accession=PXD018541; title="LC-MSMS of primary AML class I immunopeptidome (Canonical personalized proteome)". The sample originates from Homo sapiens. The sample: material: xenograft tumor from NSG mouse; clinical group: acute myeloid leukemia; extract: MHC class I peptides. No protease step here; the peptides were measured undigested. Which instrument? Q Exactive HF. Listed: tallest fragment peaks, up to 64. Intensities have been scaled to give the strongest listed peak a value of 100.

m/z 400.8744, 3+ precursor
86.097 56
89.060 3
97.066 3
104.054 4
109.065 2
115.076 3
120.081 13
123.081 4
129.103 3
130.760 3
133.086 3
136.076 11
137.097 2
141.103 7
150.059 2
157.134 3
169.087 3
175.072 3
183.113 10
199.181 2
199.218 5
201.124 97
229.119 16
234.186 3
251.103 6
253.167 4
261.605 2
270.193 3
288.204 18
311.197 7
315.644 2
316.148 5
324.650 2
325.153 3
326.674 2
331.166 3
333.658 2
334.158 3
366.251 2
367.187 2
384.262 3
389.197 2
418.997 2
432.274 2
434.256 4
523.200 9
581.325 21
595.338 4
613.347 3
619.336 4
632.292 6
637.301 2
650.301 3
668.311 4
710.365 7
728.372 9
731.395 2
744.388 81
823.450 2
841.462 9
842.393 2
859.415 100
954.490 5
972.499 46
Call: DIIDYFRKM
Assignment confidence: 0.99
Formula: C55H85N13O15S; Calculated mass: 1199.6009 Da; Matched intensity: 70%; Taxon: Homo sapiens; Precursor neutral mass: 1199.601 Da; Order not shown by the fragments: D1-I2, R7-K8
Assigned peaks: 86.097 is immonium L/I; 104.054 is immonium M; 120.081 is immonium F; 136.076 is immonium Y; 150.059 is y1; 201.124 is a2; 229.119 is b2; 432.274 is int(FRK); 434.256 is y3; 581.325 is y4; 595.338 is int(YFRK); 744.388 is y5; 842.393 is y6-NH3; 859.415 is y6; 954.490 is y7-H2O; 972.499 is y7